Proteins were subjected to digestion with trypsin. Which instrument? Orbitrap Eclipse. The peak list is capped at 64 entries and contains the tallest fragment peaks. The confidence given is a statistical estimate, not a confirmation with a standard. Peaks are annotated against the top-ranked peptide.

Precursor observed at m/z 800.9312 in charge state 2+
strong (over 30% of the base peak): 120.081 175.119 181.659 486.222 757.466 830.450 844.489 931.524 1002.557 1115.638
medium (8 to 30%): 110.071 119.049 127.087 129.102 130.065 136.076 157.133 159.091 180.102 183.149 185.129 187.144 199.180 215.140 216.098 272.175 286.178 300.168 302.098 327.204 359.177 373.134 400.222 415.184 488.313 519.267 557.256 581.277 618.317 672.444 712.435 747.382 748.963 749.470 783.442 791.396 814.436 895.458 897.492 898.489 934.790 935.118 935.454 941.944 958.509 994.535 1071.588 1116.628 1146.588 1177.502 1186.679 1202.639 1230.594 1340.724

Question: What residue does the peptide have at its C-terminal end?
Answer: Arginine, i.e. R.

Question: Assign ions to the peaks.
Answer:
- 157.133: a2
- 175.119: y1
- 185.129: b2
- 216.098: internal-ASG
- 302.098: internal-DDA
- 415.184: b4
- 486.222: b5
- 488.313: y4
- 672.444: y6
- 844.489: y8
- 931.524: y9
- 1002.557: y10
- 1115.638: y11
- 1186.679: y12

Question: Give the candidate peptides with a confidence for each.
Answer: ALDDALASGDLAVLTR
Match confidence: 99%
Not ruled out: none close

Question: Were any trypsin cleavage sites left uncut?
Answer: Missed sites: 0.

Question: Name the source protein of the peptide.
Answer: Conserved alanine rich protein (Rv2728c, I6X579), residues 171 to 186.